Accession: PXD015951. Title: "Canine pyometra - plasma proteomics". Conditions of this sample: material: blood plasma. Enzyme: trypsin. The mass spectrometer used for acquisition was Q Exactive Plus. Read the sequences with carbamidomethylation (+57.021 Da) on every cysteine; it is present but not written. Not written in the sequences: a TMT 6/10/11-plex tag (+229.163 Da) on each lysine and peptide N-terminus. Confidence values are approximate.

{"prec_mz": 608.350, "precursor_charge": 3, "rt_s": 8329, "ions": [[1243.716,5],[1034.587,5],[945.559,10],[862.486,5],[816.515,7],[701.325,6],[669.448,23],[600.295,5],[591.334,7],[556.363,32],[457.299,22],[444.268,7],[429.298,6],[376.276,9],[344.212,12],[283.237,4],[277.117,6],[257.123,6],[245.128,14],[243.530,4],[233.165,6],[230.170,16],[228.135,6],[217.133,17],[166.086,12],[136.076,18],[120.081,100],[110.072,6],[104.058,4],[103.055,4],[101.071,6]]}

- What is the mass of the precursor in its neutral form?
  The value is 1822.028 Da, the product of (m/z − 1.00728) and 3.

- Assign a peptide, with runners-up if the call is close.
  1. NLVIFEVQQPFLF: 0.99

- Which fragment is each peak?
  101.07 Imm-Q | 120.08 Imm-F | 166.09 y1 | 217.13 internal PF-CO | 228.14 internal VQ | 230.17 cleaved tag | 245.13 internal PF | 257.12 internal QQ | 277.12 internal FE | 344.21 b1 | 429.30 a2 | 457.30 b2 | 556.36 b3 | 669.45 b4 | 816.52 b5 | 945.56 b6

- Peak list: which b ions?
  b1, b2, b3, b4, b5 and b6.

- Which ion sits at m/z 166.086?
  The identity of the m/z 166.086 peak is y1: the last residue (F), charge 1+.